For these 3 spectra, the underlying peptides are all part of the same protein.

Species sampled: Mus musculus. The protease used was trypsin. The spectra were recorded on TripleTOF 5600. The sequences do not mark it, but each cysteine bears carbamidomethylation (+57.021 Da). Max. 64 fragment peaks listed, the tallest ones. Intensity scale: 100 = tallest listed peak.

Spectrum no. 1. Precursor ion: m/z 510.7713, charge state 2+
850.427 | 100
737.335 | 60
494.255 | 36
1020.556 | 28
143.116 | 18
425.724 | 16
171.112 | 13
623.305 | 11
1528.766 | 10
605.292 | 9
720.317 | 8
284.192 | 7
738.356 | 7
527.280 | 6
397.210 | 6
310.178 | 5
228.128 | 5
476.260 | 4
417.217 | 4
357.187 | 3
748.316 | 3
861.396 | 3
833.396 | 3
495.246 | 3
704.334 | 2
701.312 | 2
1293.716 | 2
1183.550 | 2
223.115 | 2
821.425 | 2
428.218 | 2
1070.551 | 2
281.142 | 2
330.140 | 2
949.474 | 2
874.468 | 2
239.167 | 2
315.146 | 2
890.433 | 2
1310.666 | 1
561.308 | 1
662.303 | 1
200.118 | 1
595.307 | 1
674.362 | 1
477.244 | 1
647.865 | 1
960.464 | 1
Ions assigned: y2 = 310.178, y3 = 397.210, y4 = 494.255, y5 = 623.305, y6 = 737.335, y7 = 850.427, y7²⁺ = 425.724, b2 = 171.112, b3 = 284.192, b5 = 527.280, y4-NH3 = 477.244, y5-H2O = 605.292, y6-NH3 = 720.317, y7-NH3 = 833.396, a2 = 143.116
Candidate peptides:
- AVINEPSYK (99%)

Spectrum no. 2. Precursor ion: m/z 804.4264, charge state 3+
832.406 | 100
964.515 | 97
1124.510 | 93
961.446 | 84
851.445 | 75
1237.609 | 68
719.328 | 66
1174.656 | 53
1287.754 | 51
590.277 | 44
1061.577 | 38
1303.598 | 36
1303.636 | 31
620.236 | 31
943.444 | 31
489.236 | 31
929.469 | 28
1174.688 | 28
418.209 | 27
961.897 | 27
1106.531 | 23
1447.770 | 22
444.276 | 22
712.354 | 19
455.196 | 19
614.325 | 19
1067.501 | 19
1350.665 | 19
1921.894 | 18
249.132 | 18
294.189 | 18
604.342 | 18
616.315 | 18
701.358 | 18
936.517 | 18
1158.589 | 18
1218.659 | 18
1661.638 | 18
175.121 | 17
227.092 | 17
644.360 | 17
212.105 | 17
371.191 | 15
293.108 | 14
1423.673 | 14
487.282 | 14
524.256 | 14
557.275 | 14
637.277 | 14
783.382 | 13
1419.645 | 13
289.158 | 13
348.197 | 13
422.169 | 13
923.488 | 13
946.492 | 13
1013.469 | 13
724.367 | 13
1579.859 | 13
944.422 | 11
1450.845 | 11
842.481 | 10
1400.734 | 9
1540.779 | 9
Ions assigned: y1 = 175.121, y2 = 289.158, y3 = 418.209, y4 = 489.236, y6 = 719.328, y7 = 832.406, y8 = 961.446, y9 = 1124.510, y10 = 1237.609, y11 = 1350.665, y12 = 1447.770, y12²⁺ = 724.367, b7 = 851.445, b8 = 964.515, b9 = 1061.577, b10 = 1174.656, b11 = 1287.754, b13 = 1579.859, y8-H2O = 943.444, y8-NH3 = 944.422, y9-H2O = 1106.531
Candidate peptides:
- IPLHFENIPLLYEIETAENR (99%)

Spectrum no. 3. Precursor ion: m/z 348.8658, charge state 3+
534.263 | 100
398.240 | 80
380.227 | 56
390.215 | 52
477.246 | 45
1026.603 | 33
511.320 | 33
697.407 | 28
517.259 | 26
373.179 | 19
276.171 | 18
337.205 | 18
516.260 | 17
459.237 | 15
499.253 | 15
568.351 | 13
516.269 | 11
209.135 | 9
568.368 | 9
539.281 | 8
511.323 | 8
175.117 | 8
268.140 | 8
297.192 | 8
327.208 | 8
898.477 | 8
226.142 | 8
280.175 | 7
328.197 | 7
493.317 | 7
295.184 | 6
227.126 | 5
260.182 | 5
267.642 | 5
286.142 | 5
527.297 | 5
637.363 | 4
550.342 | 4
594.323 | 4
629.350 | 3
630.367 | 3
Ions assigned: y1 = 175.117, y2 = 276.171, y3 = 390.215, y4 = 477.246, y5 = 534.263, b3 = 297.192, b4 = 398.240, b5 = 511.323, b6 = 568.351, b7²⁺ = 328.197, y3-NH3 = 373.179, y4-H2O = 459.237, y5-H2O = 516.260, y9-H2O = 898.477, b4-H2O = 380.227, b5-H2O = 493.317, b6-H2O = 550.342, b7-H2O = 637.363
Candidate peptides:
- KPATLGSNTR (99%)

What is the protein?
UDP-glucuronosyltransferase 2A3 (Ugt2a3, Q8BWQ1).

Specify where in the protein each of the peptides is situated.
IPLHFENIPLLYEIETAENR (69-88), KPATLGSNTR (343-352), AVINEPSYK (431-439).

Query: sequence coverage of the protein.
They account for 39 of the protein's 534 residues (7%).